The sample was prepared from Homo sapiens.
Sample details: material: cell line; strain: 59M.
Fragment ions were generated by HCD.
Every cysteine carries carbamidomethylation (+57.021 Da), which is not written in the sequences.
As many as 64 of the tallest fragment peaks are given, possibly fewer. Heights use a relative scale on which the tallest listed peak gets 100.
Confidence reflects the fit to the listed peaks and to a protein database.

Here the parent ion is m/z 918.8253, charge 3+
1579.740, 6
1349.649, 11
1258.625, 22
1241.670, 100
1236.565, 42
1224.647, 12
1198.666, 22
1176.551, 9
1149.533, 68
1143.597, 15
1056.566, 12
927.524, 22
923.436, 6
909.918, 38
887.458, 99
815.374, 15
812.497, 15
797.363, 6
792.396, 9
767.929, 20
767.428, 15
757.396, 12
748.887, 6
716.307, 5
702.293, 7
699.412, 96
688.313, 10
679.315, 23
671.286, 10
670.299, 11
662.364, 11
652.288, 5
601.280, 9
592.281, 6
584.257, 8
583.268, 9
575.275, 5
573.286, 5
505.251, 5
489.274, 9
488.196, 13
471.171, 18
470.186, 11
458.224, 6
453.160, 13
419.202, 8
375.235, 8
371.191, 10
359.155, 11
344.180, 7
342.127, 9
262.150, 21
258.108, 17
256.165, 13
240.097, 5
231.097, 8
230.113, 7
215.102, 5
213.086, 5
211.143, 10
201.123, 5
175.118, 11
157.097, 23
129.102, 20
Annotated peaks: 175.118 y1 | 256.165 internal-GVV | 262.150 y2 | 371.191 internal-GVVD | 375.235 y3 | 489.274 y4 | 699.412 y6 | 748.887 y14-NH3²⁺ | 757.396 y14²⁺ | 812.497 y7 | 927.524 y8 | 1056.566 y9 | 1143.597 y10 | 1258.625 y11
Plausible peptides:
1. LIPEYLNFIHGVVDSEDLPLNISR selected as M+1 0.90
Chemical formula: C126H197N31O38 | Backbone bonds with an ion: 11 of 23 | From protein: Putative heat shock protein HSP 90-beta-3 (HSP90AB3P, Q58FF7) | Protein's organism: Homo sapiens | Neutral mass: 2753.454 Da (M+1 peak)